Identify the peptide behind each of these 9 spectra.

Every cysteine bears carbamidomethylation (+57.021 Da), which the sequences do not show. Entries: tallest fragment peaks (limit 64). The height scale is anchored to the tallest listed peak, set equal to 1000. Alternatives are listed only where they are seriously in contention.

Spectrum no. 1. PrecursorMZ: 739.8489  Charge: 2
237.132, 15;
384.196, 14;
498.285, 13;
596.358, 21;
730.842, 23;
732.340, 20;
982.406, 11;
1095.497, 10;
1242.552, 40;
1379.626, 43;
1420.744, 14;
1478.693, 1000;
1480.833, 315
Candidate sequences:
- VHFLVDEGYEDR - high, 90%
Intensity explained: 76%
Cleavages seen: 5 of 11
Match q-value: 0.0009
Organism: Mus musculus
Precursor neutral mass: 1477.683 Da
Fragment matches: b2 at 237.13; b3 at 384.20; b5 at 596.36; p-H2O 2+ at 730.84; y8 at 982.41; y9 at 1095.50; y10 at 1242.55; y11 at 1379.63; p at 1478.69

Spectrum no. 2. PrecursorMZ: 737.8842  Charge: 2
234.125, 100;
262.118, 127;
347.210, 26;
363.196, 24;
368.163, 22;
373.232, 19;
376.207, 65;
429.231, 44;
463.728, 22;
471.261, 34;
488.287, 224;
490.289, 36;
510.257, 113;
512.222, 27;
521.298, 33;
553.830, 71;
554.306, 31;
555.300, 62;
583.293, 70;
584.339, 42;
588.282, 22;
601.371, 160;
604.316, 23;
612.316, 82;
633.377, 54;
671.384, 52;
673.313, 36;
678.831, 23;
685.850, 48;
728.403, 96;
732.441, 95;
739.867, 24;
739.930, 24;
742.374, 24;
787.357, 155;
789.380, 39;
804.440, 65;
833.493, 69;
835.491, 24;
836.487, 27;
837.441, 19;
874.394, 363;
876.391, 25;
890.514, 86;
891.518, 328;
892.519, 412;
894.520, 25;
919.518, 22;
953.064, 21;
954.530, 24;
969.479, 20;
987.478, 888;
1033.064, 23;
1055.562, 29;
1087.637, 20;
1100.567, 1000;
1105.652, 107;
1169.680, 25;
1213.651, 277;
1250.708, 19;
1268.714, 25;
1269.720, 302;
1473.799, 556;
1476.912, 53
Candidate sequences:
- NFIIISNYFESK - very high, 99%
Intensity explained: 52%
Cleavages seen: 7 of 11
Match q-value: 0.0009
Precursor neutral mass: 1473.754 Da
Fragment matches: a2 at 234.13; b2 at 262.12; a3 at 347.21; b4-NH3 at 471.26; b4 at 488.29; y4 at 510.26; b5-NH3 at 584.34; b5 at 601.37; b6-NH3 at 671.38; y5 at 673.31; y6 at 787.36; y7 at 874.39; y8-H2O at 969.48; y8 at 987.48; y9 at 1100.57; y10 at 1213.65

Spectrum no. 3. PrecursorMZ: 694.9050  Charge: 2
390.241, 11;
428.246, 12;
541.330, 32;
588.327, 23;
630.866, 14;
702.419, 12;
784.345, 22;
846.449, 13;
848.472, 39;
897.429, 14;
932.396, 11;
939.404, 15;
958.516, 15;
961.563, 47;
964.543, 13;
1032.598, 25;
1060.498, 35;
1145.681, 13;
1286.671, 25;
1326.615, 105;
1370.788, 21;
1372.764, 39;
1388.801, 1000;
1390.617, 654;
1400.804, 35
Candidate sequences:
- KDLAIFLYHLR - high, 90%
Intensity explained: 54%
Cleavages seen: 7 of 10
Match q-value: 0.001
Organism: Mus musculus
Precursor neutral mass: 1387.795 Da
Fragment matches: b4 at 428.25; b5 at 541.33; y4 at 588.33; y10 2+ at 630.87; y6 at 848.47; y7 at 961.56; b8 at 964.54; y8 at 1032.60; y9 at 1145.68; p at 1388.80

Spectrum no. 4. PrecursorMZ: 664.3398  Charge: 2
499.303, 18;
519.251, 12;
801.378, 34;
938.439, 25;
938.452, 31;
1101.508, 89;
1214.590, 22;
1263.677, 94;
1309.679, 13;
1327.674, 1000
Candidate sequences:
- ILYHSSFSVM(+15.99)K - high, 90%
Intensity explained: 88%
Cleavages seen: 4 of 10
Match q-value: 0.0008
Organism: Mus musculus
Precursor neutral mass: 1326.665 Da
Fragment matches: y7 at 801.38; y8 at 938.44; y9 at 1101.51; y10 at 1214.59; p at 1327.67

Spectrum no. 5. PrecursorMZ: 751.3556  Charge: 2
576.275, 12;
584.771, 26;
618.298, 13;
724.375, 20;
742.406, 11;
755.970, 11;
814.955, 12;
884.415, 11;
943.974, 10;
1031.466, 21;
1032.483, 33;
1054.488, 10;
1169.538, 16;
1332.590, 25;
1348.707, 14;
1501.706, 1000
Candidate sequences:
- GLYHFCLYWSR - high, 90%
Intensity explained: 88%
Cleavages seen: 5 of 10
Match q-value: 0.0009
Organism: Mus musculus
Precursor neutral mass: 1500.697 Da
Fragment matches: y8 2+ at 584.77; b5 at 618.30; y5 at 724.38; y6 at 884.42; y7 at 1031.47; b8 at 1054.49; p at 1501.71

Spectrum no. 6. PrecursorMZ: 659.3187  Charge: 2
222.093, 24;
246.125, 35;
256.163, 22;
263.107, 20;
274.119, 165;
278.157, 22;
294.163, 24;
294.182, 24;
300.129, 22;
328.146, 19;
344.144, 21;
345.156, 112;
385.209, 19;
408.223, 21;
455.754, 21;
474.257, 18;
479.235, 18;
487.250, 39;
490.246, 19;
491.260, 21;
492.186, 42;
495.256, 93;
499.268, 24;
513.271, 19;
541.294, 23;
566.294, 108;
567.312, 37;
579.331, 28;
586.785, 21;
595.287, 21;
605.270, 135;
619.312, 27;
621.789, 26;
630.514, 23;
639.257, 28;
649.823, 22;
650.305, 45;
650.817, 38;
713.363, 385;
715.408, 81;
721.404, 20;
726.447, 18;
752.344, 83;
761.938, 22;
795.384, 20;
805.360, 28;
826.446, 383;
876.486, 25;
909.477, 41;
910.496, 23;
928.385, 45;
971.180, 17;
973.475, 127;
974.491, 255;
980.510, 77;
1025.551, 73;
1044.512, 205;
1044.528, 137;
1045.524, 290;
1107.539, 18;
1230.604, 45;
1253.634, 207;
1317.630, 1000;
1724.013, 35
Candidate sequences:
- SWAM(+15.99)LFASGGFK - very high, 99%
Intensity explained: 60%
Cleavages seen: 9 of 11
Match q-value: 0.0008
Organism: Mus musculus
Precursor neutral mass: 1316.623 Da
Fragment matches: a2 at 246.13; b2 at 274.12; y2 at 294.18; b3 at 345.16; y4 at 408.22; internal-AM(+15.99)LF at 479.24; y9 2+ at 487.25; b4 at 492.19; y5 at 495.26; y6 at 566.29; b5 at 605.27; y7 at 713.36; b6 at 752.34; y8 at 826.45; y9-CH4SO at 909.48; y9 at 973.48; y10 at 1044.51; y11 at 1230.60; p at 1317.63

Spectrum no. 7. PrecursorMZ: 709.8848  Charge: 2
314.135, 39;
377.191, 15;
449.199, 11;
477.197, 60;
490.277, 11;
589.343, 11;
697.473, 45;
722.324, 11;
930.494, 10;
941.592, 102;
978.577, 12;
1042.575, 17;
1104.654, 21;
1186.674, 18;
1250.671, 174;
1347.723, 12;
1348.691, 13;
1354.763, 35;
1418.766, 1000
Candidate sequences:
- APHALVM(+15.99)TFLFR - high, 90%
Intensity explained: 79%
Cleavages seen: 5 of 11
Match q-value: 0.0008
Organism: Mus musculus
Precursor neutral mass: 1417.755 Da
Fragment matches: b4 at 377.19; b5 at 490.28; b6 at 589.34; y8-CH4SO at 978.58; y8 at 1042.58; y10-CH4SO at 1186.67; y10 at 1250.67; y11 at 1347.72; p at 1418.77

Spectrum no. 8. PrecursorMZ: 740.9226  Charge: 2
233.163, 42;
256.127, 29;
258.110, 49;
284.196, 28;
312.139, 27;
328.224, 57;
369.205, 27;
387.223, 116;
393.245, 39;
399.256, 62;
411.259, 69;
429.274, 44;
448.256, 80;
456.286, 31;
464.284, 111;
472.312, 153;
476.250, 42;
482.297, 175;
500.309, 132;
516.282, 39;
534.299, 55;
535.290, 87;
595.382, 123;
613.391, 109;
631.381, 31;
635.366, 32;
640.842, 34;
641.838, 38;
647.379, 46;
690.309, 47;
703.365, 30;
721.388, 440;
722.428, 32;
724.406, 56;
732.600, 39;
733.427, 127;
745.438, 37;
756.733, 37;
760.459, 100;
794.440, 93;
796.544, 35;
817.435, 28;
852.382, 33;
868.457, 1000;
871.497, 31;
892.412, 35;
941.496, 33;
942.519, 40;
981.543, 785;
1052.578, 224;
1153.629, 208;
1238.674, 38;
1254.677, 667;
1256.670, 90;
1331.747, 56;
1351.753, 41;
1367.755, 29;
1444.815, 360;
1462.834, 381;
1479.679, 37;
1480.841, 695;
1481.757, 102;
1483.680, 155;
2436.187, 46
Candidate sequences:
- ILTTALFSVSMLGK - very high, 99%
Intensity explained: 65%
Cleavages seen: 9 of 13
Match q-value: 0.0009
Organism: Mus musculus
Precursor neutral mass: 1479.831 Da
Fragment matches: b3 at 328.22; internal-LTTA at 387.22; b4-H2O at 411.26; b4 at 429.27; y4 at 448.26; a5 at 472.31; b5-H2O at 482.30; b5 at 500.31; y5 at 535.29; b6-H2O at 595.38; b6 at 613.39; y7 at 721.39; b7 at 760.46; y8 at 868.46; y9 at 981.54; y10 at 1052.58; y11 at 1153.63; y12 at 1254.68; y13 at 1367.76; p at 1480.84

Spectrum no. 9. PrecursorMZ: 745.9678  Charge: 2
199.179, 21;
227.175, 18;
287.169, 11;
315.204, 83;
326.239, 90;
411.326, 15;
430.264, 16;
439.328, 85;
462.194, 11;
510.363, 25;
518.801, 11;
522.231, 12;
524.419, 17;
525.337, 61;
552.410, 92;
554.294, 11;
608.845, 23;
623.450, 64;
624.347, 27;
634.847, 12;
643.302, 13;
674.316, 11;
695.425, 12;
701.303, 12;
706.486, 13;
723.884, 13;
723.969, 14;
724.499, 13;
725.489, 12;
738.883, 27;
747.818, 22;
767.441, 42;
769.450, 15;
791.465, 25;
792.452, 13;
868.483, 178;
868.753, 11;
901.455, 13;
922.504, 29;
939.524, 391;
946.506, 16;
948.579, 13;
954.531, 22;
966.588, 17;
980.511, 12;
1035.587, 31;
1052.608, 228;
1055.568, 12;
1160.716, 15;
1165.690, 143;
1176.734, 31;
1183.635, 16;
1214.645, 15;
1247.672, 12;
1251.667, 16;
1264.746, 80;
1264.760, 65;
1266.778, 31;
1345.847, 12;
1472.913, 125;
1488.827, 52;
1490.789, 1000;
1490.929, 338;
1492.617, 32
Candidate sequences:
- LLVILATNQPLPAK - very high, 99%
Intensity explained: 53%
Cleavages seen: 8 of 13
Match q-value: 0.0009
Organism: Mus musculus
Precursor neutral mass: 1489.921 Da
Fragment matches: a2 at 199.18; b2 at 227.18; y3 at 315.20; b3 at 326.24; b4 at 439.33; a5 at 524.42; y5 at 525.34; b5 at 552.41; b6 at 623.45; b7-H2O at 706.49; b7 at 724.50; y7 at 767.44; y8 at 868.48; y9-NH3 at 922.50; y9 at 939.52; b9-H2O at 948.58; b9 at 966.59; y10-NH3 at 1035.59; y10 at 1052.61; y11 at 1165.69; b11 at 1176.73; y12 at 1264.76; p at 1490.93

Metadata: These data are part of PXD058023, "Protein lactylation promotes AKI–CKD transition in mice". Sampled organism(s): Mus musculus. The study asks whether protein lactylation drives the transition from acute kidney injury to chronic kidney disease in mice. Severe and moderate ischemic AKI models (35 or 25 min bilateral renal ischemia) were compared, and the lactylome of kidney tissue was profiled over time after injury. Digestion: trypsin. Instrument for these spectra: timsTOF Pro. Fragments with a clear isotope pattern were recalculated as singly charged ions.